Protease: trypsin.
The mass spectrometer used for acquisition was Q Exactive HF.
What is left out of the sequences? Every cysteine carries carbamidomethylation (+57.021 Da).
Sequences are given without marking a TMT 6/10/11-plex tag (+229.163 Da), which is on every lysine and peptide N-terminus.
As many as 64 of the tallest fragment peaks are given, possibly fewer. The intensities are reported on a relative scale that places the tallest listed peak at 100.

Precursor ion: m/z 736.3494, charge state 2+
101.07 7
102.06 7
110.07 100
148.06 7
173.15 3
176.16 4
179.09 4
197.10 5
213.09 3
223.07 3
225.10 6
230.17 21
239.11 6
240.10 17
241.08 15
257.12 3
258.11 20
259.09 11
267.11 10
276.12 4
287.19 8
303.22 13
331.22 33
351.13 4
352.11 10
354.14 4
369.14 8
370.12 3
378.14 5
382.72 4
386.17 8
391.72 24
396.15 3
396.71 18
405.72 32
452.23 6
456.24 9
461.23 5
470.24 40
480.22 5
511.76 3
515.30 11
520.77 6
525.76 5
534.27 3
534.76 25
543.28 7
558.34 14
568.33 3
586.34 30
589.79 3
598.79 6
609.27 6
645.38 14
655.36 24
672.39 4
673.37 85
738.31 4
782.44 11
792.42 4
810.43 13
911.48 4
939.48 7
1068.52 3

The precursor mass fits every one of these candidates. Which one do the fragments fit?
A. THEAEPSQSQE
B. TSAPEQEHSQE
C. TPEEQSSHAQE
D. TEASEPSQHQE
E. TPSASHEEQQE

Candidate E, TPSASHEEQQE. b and y ions that find a matching peak: 4 for A, 5 for B, 4 for C, 4 for D and 13 for E.

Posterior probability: 99%
Ions assigned: 101.07: imm. Q, 102.06: imm. E, 110.07: imm. H, 148.06: y1, 197.10: int. SH-CO, 225.10: int. SH, 230.17: intact tag, 239.11: int. HE-CO, 257.12: int. QQ, 258.11: y2-H2O, 259.09: y2-NH3, 267.11: int. HE, 276.12: y2, 303.22: a1, 331.22: b1, 354.14: int. SHE, 378.14: int. HEE-H2O, 386.17: y3-H2O, 396.15: int. HEE, 396.71: b6-H2O(2+), 405.72: b6(2+), 461.23: b7-H2O(2+), 470.24: b7(2+), 480.22: int. PSASH, 515.30: b3, 525.76: b8-H2O(2+), 534.76: b8(2+), 558.34: a4, 568.33: b4-H2O, 586.34: b4, 589.79: b9-H2O(2+), 598.79: b9(2+), 609.27: int. PSASHE, 645.38: a5, 655.36: b5-H2O, 673.37: b5, 782.44: a6, 792.42: b6-H2O, 810.43: b6, 911.48: a7, 939.48: b7, 1068.52: b8